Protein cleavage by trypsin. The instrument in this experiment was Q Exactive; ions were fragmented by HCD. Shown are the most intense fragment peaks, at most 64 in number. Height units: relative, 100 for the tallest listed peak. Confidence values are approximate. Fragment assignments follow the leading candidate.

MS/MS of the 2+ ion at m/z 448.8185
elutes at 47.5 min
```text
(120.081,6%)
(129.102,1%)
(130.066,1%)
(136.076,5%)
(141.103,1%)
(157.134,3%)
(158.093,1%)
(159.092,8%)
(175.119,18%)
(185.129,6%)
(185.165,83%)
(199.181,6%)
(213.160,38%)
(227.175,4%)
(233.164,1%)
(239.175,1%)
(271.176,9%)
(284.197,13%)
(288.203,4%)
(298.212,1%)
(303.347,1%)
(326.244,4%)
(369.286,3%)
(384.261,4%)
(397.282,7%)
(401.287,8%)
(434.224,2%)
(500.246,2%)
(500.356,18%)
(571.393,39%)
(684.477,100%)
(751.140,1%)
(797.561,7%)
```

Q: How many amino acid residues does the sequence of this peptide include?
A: Peptide length = 8 residues.

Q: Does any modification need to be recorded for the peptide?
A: None to report.

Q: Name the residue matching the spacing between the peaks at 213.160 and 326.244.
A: The step is 113.084; leucine or isoleucine (L/I) has residue mass 113.084 and matches it.

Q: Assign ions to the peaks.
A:
- 175.119: y1
- 288.203: y2
- 401.287: y3
- 500.356: y4
- 571.393: y5
- 684.477: y6
- 797.561: y7
- 213.160: b2
- 326.244: b3
- 397.282: b4
- 158.093: y1-NH3
- 271.176: y2-NH3
- 384.261: y3-NH3
- 185.165: a2
- 369.286: a4
- 157.134: internal LA-CO
- 185.129: internal LA
- 199.181: internal IL-CO
- 227.175: internal IL
- 284.197: internal LAV
- 298.212: internal ILA

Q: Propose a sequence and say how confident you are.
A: VILAVIIR - secure

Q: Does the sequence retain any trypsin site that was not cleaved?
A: Zero missed sites.